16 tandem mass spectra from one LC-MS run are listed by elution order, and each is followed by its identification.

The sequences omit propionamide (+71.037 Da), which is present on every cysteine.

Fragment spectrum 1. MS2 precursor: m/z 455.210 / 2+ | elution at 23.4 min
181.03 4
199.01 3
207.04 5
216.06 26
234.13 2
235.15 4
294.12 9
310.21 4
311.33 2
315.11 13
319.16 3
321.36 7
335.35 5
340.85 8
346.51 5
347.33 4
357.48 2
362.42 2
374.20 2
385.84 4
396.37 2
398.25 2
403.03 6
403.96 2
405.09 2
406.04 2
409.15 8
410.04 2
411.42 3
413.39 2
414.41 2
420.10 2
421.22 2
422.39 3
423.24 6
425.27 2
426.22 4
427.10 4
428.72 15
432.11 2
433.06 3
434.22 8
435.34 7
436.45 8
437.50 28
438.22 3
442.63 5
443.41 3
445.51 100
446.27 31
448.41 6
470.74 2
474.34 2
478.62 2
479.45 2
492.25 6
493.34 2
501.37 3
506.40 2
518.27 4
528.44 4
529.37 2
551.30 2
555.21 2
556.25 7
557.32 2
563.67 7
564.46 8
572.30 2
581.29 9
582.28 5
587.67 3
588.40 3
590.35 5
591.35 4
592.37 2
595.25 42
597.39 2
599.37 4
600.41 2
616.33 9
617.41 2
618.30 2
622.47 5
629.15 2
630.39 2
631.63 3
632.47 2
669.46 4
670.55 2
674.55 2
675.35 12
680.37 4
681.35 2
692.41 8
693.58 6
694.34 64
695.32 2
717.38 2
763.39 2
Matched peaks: b2-NH3 = 199.01, b2 = 216.06, y2 = 294.12, b3 = 315.11, y3 = 409.15, y3 M+1 = 410.04, y4 = 595.25, b5 = 616.33, b5 M+1 = 617.41, y5 = 694.34, y5 M+1 = 695.32, b6 = 763.39
Peptide call: SQVWDM[+15.9949]K (prob. 99%)
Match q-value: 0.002

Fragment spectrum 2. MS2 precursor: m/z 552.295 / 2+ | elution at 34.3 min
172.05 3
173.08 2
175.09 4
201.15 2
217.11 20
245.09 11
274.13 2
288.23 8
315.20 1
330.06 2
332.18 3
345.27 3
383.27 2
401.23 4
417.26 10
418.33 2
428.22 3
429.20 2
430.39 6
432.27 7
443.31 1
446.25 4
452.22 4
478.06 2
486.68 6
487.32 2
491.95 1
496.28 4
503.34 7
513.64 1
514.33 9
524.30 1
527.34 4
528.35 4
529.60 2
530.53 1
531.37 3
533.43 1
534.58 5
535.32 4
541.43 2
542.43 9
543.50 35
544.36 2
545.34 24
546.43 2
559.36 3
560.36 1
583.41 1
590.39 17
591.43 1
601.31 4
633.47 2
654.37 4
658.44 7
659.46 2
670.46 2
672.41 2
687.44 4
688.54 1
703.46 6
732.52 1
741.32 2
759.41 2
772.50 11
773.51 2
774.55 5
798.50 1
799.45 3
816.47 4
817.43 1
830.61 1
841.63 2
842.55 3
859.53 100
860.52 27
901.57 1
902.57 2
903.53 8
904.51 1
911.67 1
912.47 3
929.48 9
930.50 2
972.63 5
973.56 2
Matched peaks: y1 = 175.09, a2 = 217.11, b2 = 245.09, y2 = 288.23, b3 = 332.18, y3 = 417.26, y3 M+1 = 418.33, b4-H2O = 428.22, y7++ = 430.39, b4 = 446.25, y4-H2O = 527.34, y4-NH3 = 528.35, a5 = 531.37, b5-NH3 = 542.43, precursor-H2O++ = 543.50, y4 = 545.34, y4 M+1 = 546.43, b5 = 559.36, b5 M+1 = 560.36, y5 = 658.44, y5 M+1 = 659.46, b6 = 687.44, b6 M+1 = 688.54, y6 = 772.50, y6 M+1 = 773.51, b7-NH3 = 799.45, b7 = 816.47, b7 M+1 = 817.43, y7-NH3 = 842.55, y7 = 859.53, y7 M+1 = 860.52, b8-NH3 = 912.47, b8 = 929.48, b8 M+1 = 930.50, y8 = 972.63, y8 M+1 = 973.56
Peptide call: MISNIQEIR (prob. 99%)
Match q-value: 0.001

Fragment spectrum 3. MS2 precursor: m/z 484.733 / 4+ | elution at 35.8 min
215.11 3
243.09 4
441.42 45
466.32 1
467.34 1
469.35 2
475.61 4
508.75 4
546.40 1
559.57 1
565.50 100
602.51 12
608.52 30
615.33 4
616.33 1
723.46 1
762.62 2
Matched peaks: a2 = 215.11, b2 = 243.09, y11+++ = 441.42, y8++ = 469.35, y13+++ = 508.75, y16-H2O+++ = 602.51, b11++ or y16+++ = 608.52, b6 = 615.33, b6 M+1 = 616.33, y13++ = 762.62
Peptide call: IEGISDIRDESDKDGMR (prob. 90%)
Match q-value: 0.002

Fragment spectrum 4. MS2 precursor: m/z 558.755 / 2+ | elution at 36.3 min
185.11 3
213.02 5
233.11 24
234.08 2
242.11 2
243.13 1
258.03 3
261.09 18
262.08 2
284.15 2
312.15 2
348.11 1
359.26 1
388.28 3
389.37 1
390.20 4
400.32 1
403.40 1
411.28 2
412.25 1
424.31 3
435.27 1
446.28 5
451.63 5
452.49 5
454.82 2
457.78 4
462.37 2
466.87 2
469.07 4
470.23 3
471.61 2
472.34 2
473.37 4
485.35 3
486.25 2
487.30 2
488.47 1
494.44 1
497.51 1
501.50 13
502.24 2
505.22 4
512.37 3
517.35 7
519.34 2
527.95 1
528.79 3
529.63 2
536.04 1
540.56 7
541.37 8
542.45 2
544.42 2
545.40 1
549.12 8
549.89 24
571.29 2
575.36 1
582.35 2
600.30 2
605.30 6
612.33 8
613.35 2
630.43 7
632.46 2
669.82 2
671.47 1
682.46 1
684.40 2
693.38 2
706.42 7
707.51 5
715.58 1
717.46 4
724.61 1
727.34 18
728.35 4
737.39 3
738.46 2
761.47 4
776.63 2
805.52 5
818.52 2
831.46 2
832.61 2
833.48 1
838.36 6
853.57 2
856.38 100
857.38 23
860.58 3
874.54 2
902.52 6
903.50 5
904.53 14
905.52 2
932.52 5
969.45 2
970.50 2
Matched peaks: a2 = 233.11, y3 or b2 = 261.09, b3 = 390.20, y4 = 424.31, b4-H2O = 487.30, b4 = 505.22, precursor-H2O++ = 549.89, y6 = 612.33, y6 M+1 = 613.35, y7 = 727.34, y7 M+1 = 728.35, y8 = 856.38, y8 M+1 = 857.38, y9 = 969.45
Peptide call: FIEDGMYGGK (prob. 99%)
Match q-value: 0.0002

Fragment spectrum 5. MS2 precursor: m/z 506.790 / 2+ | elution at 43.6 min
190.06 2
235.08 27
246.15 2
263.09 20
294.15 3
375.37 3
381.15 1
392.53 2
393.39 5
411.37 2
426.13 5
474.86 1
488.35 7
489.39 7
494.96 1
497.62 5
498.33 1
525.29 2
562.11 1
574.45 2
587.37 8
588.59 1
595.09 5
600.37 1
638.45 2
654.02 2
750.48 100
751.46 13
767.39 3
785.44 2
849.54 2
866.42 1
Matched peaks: a2 = 235.08, b2 = 263.09, y5++ = 294.15, y3 = 375.37, b3 = 426.13, y4 = 488.35, b4 = 525.29, y5 = 587.37, b5 = 638.45, y6 = 750.48, y6 M+1 = 751.46, b6 = 767.39
Peptide call: YVYVLEVK (prob. 99%)
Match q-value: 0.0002

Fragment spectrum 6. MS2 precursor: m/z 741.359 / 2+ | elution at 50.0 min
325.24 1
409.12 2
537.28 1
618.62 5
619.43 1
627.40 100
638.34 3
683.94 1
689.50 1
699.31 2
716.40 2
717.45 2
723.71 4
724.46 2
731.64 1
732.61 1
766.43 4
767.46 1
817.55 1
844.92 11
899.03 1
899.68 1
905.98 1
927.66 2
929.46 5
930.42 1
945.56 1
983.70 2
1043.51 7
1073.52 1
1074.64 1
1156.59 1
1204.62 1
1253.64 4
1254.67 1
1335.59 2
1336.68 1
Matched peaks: y4 = 537.28, y10++ = 627.40, y5 = 638.34, b6 = 716.40, y6 = 766.43, y6 M+1 = 767.46, b8-H2O = 927.66, y7 = 929.46, y7 M+1 = 930.42, y8 = 1043.51, b9 = 1073.52, b10 = 1204.62, y10 = 1253.64, y10 M+1 = 1254.67, b11 = 1335.59, b11 M+1 = 1336.68
Peptide call: DLPLNYQTQMMK (prob. 99%)
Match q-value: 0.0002

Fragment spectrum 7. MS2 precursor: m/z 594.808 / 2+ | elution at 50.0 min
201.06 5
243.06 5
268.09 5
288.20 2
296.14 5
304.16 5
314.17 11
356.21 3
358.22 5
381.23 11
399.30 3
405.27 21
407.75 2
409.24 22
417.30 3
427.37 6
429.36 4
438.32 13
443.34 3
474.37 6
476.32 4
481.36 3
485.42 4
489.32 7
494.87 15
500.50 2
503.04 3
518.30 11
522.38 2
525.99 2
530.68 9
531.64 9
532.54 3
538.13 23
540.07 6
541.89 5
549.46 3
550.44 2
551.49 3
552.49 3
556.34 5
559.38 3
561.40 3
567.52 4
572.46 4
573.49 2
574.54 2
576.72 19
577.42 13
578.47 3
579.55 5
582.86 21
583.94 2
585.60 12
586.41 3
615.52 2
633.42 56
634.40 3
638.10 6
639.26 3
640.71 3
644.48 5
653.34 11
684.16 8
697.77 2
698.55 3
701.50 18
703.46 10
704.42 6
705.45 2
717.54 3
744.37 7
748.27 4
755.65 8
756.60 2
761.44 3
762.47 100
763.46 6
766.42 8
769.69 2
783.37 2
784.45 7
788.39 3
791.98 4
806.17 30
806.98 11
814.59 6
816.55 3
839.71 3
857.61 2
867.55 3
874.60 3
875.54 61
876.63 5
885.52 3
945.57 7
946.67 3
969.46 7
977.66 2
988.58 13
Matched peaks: b2 = 201.06, b3-H2O = 296.14, y2 = 304.16, b3 = 314.17, a4 = 399.30, y3 = 405.27, b4-H2O = 409.24, b4 = 427.37, y7++ = 438.32, y8++ = 494.87, y4 = 518.30, y9++ = 530.68, b5 = 556.34, y5 = 633.42, y5 M+1 = 634.40, b6-H2O = 653.34, y6-H2O = 744.37, y6 = 762.47, y6 M+1 = 763.46, b7-H2O = 766.42, b7 = 784.45, b8-H2O = 867.55, y7 = 875.54, y7 M+1 = 876.63, b8 = 885.52, y8 = 988.58
Peptide call: EAIIEDLTER (prob. 99%)
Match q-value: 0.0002

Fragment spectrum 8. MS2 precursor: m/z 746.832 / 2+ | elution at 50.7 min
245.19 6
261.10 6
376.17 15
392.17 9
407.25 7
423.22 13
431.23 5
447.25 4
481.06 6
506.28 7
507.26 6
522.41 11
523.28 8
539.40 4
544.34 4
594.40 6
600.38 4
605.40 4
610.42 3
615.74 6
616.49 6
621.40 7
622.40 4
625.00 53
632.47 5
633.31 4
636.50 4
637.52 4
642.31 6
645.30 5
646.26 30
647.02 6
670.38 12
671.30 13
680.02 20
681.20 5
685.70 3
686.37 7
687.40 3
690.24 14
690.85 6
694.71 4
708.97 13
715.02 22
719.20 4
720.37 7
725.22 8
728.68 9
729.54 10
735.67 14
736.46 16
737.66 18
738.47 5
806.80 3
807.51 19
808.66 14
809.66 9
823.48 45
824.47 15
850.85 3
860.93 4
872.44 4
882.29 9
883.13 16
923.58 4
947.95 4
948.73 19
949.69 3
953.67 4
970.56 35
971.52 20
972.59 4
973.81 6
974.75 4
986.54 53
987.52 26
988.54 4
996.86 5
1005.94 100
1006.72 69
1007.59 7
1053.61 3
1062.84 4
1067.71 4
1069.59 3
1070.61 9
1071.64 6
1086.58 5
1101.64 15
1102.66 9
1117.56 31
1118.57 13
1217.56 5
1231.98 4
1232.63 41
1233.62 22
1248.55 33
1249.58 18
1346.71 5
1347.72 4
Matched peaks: b2 = 245.19, b3 = 376.17, y3 = 423.22, b4 = 507.26, y4 = 522.41, y5 = 621.40, y10++ = 625.00, a5 = 642.31, b5 = 670.38, y6 = 736.46, y7 = 823.48, y7 M+1 = 824.47, b7 = 872.44, b8 = 971.52, b8 M+1 = 972.59, y8 = 986.54, y8 M+1 = 987.52, b9 = 1070.61, b9 M+1 = 1071.64, y9 = 1117.56, y9 M+1 = 1118.57, b10 = 1217.56, y10 = 1248.55, y10 M+1 = 1249.58, b11 = 1346.71, b11 M+1 = 1347.72
Peptide call: LMMMYSDVVM[+15.9949]EK (prob. 95%)
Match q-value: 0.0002

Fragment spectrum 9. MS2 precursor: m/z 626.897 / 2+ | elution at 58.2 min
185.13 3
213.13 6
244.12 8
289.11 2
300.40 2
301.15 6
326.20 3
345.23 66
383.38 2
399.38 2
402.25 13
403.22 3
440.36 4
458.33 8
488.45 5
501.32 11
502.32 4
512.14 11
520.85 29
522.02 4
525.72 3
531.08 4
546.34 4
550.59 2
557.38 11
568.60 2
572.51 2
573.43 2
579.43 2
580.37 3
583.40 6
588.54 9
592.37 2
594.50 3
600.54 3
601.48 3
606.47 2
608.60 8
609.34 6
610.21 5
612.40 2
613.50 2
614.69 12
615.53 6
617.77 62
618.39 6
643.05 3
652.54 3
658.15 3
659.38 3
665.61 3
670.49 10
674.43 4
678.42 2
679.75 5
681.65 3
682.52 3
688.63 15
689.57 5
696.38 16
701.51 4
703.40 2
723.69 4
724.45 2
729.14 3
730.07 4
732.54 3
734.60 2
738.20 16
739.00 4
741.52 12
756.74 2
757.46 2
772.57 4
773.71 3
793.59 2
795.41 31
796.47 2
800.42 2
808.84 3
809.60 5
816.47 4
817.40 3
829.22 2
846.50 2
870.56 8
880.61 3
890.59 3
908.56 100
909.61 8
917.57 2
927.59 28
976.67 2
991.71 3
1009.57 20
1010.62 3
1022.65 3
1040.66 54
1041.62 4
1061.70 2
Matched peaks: a2 = 185.13, b2 = 213.13, y2 = 244.12, b3 = 326.20, y3 = 345.23, b4 = 383.38, y4 = 458.33, y10++ = 520.85, y5 = 557.38, b6 = 583.40, precursor-H2O++ = 617.77, y6-H2O = 652.54, y6 = 670.49, b7-H2O = 678.42, b7 = 696.38, y7 = 741.52, b8 = 795.41, b8 M+1 = 796.47, y8 = 870.56, a9 = 880.61, b9-H2O = 890.59, b9 = 908.56, y9 = 927.59, b10-H2O = 991.71, b10 = 1009.57, b10 M+1 = 1010.62, y10-H2O = 1022.65, y10 = 1040.66, y10 M+1 = 1041.62
Peptide call: LVIGEALVLTPK (prob. 99%)
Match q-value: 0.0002

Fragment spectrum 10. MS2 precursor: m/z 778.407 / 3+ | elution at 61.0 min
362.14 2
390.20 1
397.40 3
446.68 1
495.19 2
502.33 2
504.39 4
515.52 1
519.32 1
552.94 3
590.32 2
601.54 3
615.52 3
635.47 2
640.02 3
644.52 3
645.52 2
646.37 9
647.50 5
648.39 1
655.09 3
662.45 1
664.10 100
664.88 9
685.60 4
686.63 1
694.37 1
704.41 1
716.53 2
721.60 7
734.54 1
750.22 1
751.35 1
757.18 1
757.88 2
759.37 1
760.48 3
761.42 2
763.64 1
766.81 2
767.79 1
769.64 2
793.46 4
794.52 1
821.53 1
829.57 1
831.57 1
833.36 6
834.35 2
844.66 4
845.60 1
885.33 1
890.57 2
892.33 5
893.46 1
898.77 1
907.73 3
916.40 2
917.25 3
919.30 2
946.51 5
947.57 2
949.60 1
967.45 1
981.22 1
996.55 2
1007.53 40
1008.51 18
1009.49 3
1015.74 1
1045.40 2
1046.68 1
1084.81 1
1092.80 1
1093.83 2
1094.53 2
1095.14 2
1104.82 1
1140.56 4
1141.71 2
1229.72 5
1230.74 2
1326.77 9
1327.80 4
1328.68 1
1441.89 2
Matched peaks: b6++ = 397.40, b8++ = 504.39, b9++ = 552.94, y11++ = 615.52, b5 = 646.37, b5 M+1 = 647.50, y12++ = 664.10, y13++ = 721.60, b6 = 793.46, b6 M+1 = 794.52, y15++ = 844.66, y8 = 946.51, y8 M+1 = 947.57, b8 = 1007.53, b8 M+1 = 1008.51, y11 = 1229.72, y11 M+1 = 1230.74, y12 = 1326.77, y12 M+1 = 1327.80
Peptide call: RFQTIM[+15.9949]VDPPSVDETVEILK (prob. 99%)
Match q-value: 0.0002

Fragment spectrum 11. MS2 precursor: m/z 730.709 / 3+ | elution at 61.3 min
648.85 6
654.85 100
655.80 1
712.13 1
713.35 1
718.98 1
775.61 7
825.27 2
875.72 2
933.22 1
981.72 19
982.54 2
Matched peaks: y20-H2O+++ = 648.85, y20+++ or b14-H2O++ = 654.85, y20++ = 981.72
Peptide call: DIPDTVAQAEGAASAASIPIHR (prob. 90%)
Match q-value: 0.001

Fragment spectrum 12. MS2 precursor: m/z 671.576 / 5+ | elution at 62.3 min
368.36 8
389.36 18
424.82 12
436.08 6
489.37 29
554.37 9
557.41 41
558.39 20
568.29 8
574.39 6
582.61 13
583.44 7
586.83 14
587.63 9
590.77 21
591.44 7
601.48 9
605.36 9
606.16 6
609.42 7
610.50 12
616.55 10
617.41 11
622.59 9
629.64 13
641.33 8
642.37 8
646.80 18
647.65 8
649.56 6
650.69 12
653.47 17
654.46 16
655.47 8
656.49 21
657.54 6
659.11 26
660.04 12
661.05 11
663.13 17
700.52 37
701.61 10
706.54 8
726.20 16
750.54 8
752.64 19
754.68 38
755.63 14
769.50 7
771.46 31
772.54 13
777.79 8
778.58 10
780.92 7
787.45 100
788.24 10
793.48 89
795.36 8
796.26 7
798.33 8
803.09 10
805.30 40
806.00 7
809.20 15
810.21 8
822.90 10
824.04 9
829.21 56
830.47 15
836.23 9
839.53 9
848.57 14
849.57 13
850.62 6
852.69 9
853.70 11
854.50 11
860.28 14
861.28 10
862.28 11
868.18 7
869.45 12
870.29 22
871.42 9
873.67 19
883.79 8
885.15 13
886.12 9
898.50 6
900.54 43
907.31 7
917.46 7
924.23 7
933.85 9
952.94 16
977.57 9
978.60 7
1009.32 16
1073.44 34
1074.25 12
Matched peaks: b9++ = 389.36, b11++ = 489.37, y5 = 557.41, y5 M+1 = 558.39, b7-H2O = 617.41, y6 = 656.49, y6 M+1 = 657.54, b8 = 706.54, b17++ = 752.64, y14++ = 754.68, y7 = 771.46, y7 M+1 = 772.54, y23+++ = 793.48, y15++ = 805.30, b18++ = 809.20, b26+++ = 829.21, b10 = 848.57, b19++ = 873.67, b28+++ = 900.54, b20++ = 924.23, b11 = 977.57, b11 M+1 = 978.60, b22++ = 1009.32, b23++ = 1073.44
Peptide call: VKPAAPAAAAEPESAAALETGLKPLEVDVPITVK (prob. 99%)
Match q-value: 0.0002

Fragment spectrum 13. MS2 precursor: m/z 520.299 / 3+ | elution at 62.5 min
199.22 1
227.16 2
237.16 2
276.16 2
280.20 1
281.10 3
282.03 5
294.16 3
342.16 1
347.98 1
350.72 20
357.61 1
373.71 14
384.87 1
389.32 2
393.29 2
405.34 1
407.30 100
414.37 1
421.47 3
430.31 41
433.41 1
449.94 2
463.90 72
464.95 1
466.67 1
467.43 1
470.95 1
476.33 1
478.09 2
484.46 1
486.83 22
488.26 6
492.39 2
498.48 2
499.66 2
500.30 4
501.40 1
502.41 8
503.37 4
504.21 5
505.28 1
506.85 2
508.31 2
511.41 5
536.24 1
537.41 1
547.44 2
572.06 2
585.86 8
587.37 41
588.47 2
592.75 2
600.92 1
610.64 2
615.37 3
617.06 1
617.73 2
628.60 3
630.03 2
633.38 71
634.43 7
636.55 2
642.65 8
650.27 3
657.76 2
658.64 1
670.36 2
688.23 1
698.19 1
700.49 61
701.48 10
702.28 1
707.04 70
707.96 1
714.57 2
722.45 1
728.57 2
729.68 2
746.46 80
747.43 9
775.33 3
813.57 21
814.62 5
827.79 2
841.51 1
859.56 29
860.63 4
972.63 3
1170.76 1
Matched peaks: b5++ = 294.16, b6++ = 350.72, y6++ = 373.71, b7++ = 407.30, y7-H2O++ = 421.47, y7++ = 430.31, b8++ = 463.90, y8++ = 486.83, b4 = 488.26, y4-H2O = 500.30, y4-H2O M+1 = 501.40, b10++ = 585.86, b5 = 587.37, b5 M+1 = 588.47, y5-H2O = 615.37, y5 = 633.38, y5 M+1 = 634.43, b11++ = 642.65, b6 = 700.49, b6 M+1 = 701.48, b12++ = 707.04, y6 = 746.46, y6 M+1 = 747.43, b7 = 813.57, b7 M+1 = 814.62, y7 = 859.56, y7 M+1 = 860.63, y8 = 972.63
Peptide call: RPYAVILLDEIEK (prob. 99%)
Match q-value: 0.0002

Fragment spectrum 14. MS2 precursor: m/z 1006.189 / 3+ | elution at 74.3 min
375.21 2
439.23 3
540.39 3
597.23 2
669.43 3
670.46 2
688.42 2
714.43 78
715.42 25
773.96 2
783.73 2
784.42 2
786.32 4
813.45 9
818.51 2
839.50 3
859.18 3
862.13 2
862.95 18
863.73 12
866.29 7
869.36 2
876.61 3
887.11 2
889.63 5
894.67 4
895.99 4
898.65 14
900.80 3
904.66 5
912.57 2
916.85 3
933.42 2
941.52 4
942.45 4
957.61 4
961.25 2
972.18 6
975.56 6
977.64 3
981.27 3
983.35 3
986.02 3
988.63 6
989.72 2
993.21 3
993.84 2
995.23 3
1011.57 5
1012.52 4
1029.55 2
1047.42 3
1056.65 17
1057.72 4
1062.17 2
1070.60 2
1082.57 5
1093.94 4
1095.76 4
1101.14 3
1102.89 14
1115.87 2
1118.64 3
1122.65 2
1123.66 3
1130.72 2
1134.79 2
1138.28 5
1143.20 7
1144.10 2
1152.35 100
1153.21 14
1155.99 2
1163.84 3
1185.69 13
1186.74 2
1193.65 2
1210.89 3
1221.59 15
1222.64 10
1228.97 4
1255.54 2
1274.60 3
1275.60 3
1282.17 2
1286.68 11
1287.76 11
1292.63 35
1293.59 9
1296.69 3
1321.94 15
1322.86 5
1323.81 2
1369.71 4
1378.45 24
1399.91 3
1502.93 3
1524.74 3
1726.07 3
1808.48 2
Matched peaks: y3 = 375.21, y6 = 714.43, y6 M+1 = 715.42, y7 = 813.45, y15++ = 862.95, y16++ = 898.65, y8 = 941.52, y9 = 1056.65, y9 M+1 = 1057.72, y19++ = 1062.17, b20++ = 1102.89, b10 = 1122.65, b21++ = 1152.35, y10 = 1185.69, y10 M+1 = 1186.74, b11 = 1221.59, b11 M+1 = 1222.64, y11 = 1286.68, y11 M+1 = 1287.76, b12 = 1292.63, b12 M+1 = 1293.59, b24++ = 1321.94, b25++ = 1378.45, b14 = 1502.93
Peptide call: AFVFGKEDLDVAPIDITEDQVPLEISR (prob. 99%)
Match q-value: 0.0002

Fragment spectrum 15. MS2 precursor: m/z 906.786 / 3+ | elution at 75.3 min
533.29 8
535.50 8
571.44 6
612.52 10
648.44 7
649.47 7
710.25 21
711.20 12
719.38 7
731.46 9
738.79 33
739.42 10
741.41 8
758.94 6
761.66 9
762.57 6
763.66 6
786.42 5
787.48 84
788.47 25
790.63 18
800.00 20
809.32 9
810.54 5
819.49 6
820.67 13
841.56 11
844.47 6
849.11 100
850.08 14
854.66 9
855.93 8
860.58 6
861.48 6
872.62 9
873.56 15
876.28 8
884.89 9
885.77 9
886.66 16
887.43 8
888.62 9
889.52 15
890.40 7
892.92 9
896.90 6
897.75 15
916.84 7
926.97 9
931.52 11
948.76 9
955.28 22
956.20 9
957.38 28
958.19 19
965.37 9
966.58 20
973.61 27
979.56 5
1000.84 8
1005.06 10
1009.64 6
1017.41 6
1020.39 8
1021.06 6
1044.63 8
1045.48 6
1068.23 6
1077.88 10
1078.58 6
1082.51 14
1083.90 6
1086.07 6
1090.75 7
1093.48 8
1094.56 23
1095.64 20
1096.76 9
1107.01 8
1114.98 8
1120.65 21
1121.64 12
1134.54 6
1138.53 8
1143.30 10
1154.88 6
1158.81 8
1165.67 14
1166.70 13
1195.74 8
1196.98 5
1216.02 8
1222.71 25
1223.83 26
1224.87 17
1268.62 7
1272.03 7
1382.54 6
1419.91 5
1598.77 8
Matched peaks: b5 = 533.29, b7 = 719.38, b15-H2O++ = 741.41, y15++ = 761.66, y7 = 787.48, y7 M+1 = 788.47, b16++ = 800.00, b17++ = 873.56, y8 = 886.66, y18++ = 965.37, b19++ = 966.58, y9 = 973.61, b10 = 1082.51, y21++ = 1093.48, b22++ = 1107.01, y10 = 1120.65, y10 M+1 = 1121.64, y22++ = 1143.30, b12 = 1268.62, b16 = 1598.77
Peptide call: GNVYVGEAEYDASSGVFSVPLAFALR (prob. 90%)
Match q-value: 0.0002

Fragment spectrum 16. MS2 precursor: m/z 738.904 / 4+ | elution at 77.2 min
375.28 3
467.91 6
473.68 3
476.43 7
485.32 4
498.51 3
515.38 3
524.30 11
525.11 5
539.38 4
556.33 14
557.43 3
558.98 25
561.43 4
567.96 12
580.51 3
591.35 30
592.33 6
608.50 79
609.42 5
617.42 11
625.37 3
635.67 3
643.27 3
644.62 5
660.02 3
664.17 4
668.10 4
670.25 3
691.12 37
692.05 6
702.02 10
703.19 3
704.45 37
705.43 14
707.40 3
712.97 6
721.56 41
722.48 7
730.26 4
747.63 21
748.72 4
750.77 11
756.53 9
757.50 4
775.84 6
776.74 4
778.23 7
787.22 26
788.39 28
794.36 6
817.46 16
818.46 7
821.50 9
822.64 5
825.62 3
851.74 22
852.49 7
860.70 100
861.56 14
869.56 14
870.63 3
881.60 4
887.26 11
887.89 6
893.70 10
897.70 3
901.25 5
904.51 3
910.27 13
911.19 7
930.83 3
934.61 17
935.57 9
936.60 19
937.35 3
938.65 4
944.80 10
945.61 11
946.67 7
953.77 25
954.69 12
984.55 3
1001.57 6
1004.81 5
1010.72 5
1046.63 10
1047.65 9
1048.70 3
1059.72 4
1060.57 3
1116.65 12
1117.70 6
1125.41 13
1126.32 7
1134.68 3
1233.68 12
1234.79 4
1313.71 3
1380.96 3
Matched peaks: y3 = 375.28, y4 = 476.43, b5 = 485.32, b6 = 556.33, b6 M+1 = 557.43, b12++ = 567.96, y5 = 591.35, y5 M+1 = 592.33, b13++ = 617.42, b14++ = 691.12, y12++ = 702.02, y6 = 704.45, y6 M+1 = 705.43, b15++ = 747.63, y14++ = 787.22, y7 = 817.46, y7 M+1 = 818.46, b9 = 821.50, b9 M+1 = 822.64, y15-H2O++ = 851.74, y15++ = 860.70, y16++ = 910.27, b10 = 934.61, b10 M+1 = 935.57, y8 = 945.61, y8 M+1 = 946.67, y17++ = 953.77, y9 = 1046.63, b22++ = 1125.41, b12 = 1134.68, b13 = 1233.68
Peptide call: LGANEAPPAIISVFLGDQLTQILDTVEK (prob. 99%)
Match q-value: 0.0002

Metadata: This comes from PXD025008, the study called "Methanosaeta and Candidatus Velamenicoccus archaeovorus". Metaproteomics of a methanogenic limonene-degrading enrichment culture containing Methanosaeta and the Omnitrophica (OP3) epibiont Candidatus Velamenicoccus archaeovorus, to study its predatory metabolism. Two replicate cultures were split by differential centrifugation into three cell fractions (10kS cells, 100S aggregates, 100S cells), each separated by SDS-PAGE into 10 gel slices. Experimental condition: run type: fraction series; organism: Methanosaeta and Candidatus Velamenicoccus archaeovorus (enrichment culture); material: cells; medium: methanogenic medium with limonene as carbon source; extract: 10 000 S pellet (10kS cells); fraction: gel slice 04. Cleavage enzyme: trypsin. Mass spectrometer: LTQ Orbitrap Velos. Fragmentation method: CID. Fragment tolerance: 0.5 m/z.